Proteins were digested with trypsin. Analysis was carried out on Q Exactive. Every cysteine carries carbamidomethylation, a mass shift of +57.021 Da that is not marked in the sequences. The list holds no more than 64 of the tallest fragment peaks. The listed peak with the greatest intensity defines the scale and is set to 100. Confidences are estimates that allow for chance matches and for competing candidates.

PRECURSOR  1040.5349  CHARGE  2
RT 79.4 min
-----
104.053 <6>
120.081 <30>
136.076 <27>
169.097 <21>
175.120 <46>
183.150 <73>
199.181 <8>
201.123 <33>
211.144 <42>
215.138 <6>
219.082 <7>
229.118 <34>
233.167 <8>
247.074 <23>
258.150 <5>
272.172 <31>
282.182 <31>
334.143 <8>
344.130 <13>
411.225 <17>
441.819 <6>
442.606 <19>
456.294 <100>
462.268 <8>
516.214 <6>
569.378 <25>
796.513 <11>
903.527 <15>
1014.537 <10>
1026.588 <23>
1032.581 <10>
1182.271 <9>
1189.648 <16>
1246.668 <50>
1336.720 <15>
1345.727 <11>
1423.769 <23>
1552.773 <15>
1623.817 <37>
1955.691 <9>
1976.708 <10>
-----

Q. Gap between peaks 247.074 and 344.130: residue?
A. The residue matching the gap of 97.056 is proline (P), residue mass 97.053.

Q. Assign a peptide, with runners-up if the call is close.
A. DMPIAESFYTENLLPAIR
Est. probability: 0.90

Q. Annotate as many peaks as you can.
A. 175.120 (y1 +R), 456.294 (y4 +PAI), 569.378 (y5 +L), 796.513 (y7 +NL), 1026.588 (y9 +TE), 1189.648 (y10 +Y), 1336.720 (y11 +F), 1423.769 (y12 +S), 1552.773 (y13 +E), 1623.817 (y14 +A), 247.074 (b2 +DM), 344.130 (b3 +P), 219.082 (a2), 169.097 (internal-PA), 183.150 (internal-PI-CO), 211.144 (internal-PI), 282.182 (internal-PIA), 411.225 (internal-PIAE), 104.053 (immonium M), 120.081 (immonium F), 136.076 (immonium Y)